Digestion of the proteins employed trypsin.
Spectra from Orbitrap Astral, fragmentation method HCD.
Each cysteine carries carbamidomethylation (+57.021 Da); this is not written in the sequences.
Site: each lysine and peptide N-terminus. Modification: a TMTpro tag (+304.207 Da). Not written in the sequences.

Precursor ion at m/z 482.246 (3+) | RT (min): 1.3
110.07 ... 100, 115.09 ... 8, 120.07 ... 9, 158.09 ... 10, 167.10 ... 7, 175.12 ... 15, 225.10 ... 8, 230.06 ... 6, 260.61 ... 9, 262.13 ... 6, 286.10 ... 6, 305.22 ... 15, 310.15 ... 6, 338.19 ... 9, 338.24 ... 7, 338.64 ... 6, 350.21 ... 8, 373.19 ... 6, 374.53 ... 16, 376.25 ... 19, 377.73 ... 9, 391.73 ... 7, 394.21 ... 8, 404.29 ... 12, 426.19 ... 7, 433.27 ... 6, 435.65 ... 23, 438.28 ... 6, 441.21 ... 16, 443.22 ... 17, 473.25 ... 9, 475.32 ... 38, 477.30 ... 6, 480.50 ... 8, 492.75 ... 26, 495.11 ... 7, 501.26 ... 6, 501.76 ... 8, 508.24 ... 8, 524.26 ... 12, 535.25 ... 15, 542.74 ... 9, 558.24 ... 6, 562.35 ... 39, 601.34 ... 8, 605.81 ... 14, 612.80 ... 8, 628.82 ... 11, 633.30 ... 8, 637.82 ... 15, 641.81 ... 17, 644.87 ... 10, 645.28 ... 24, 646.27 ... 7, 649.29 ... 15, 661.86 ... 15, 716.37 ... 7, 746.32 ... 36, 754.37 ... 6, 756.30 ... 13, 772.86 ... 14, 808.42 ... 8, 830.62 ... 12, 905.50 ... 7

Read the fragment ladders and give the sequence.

With a charge of 3+, the precursor at m/z 482.246 amounts to 1443.716 Da as a neutral molecule.

From a start of water plus a proton (19.018), the y ions read from the C-terminal end:
y1 175.12: +156.10 = R
y3 443.22: +268.10 = possibly H + M
y4 558.24: +115.02 = D
y5 645.28: +87.04 = S
y6 746.32: +101.04 = T
From the last y ion to the intact peptide (MH+): 698.40 = residues not identified by this step

b ladder as read from the N-terminus, with a proton (1.007) as the base:
b1 376.25: +375.24 = A with the terminal +304.21
b2 475.32: +99.07 = V
b3 562.35: +87.03 = S

Between the cleavages of b 562.35 and y 746.32, by the precursor mass: 137.06 = H

These singly charged ions give only part of the sequence: AVSHTSD[gap 268.10]R.

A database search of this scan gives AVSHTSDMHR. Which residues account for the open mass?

268.10 = MH (calculated 268.099)
Peptide mass: 1443.721 Da (calculated).

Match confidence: secure
Fragment assignments: 110.07 = Imm-H | 562.35 = b3 | 475.32 = b2 | 746.32 = y6 | 492.75 = b7-H2O^2 | 645.28 = y5 | 376.25 = b1 | 443.22 = y3 | 305.22 = whole tag | 535.25 = y9^2 | 175.12 = y1 | 158.09 = y1-NH3 | 350.21 = b4^2 | 501.76 = b7^2 | 225.10 = SH internal | 391.73 = b5-H2O^2 | 426.19 = y3-NH3 | 558.24 = y4